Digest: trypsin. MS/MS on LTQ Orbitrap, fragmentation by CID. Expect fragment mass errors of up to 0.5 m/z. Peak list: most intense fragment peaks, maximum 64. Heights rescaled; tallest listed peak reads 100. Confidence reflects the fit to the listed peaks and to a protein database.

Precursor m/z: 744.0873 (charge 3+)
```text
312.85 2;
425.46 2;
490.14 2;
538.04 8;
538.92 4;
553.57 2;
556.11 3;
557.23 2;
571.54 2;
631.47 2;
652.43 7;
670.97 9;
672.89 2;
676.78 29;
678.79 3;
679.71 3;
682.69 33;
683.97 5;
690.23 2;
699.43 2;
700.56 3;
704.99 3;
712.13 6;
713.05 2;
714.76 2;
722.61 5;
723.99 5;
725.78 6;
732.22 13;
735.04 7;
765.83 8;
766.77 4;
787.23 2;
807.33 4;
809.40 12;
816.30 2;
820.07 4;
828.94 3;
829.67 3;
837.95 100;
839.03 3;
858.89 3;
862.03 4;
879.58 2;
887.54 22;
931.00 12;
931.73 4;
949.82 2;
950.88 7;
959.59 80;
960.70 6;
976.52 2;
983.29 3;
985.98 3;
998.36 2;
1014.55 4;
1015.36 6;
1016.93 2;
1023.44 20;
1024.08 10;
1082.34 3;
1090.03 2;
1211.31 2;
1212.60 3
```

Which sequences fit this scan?
ALQGSVGSSSQSLLKGIEEVLK
Assignment confidence: confident

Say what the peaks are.
  809.40 y15++
  837.95 y16++
  887.54 y17++
  931.00 y18++
  959.59 y19++
  1023.44 y20++
  682.69 y20+++
  700.56 b8+
  985.98 b20++
  676.78 y20-H2O+++

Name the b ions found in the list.
b8 and b20.

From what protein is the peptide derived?
Oligopeptidase F (C8U37_10175, A0A2T5IR12), residues 47 to 68.